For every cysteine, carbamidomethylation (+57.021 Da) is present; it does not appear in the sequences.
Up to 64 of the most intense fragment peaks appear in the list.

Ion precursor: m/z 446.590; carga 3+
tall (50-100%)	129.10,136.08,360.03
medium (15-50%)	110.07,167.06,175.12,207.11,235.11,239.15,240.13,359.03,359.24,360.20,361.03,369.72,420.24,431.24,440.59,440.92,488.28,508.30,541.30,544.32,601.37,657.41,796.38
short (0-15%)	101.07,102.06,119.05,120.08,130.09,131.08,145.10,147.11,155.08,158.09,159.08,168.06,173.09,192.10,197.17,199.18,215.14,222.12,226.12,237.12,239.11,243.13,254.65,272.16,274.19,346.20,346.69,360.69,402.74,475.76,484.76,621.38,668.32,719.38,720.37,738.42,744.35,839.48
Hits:
* QKLETHLEALR: 99%
Modifications: none
Calculated monoisotopic mass: 1336.7463 Da
Share of listed intensity explained: 37%
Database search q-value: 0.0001
Protein's organism: Myxococcus xanthus
Order taken from the database: Q1-K2, A9-L10
Labelled peaks: 175.12: y(1), 359.24: y(3), 488.28: y(4), 601.37: y(5), 738.42: y(6), 369.72: y(6)(2+), 839.48: y(7), 420.24: y(7)(2+), 484.76: y(8)(2+), 541.30: y(9)(2+), 158.09: y(1)-NH3, 475.76: y(8)-H2O(2+), 239.15: b(2)-H2O, 240.13: b(2)-NH3, 120.08: b(2)-H2O(2+), 719.38: b(6)-H2O, 720.37: b(6)-NH3, 360.20: b(6)-H2O(2+), 101.07: a(1), 440.59: p-H2O(3+), 440.92: p-NH3(3+), 102.06: imm E, 110.07: imm H

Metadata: The sample was obtained from Myxococcus xanthus DK 1622. Sample conditions: strain: DK1622 derivative. Proteolysis: trypsin. Spectrometer: Q Exactive.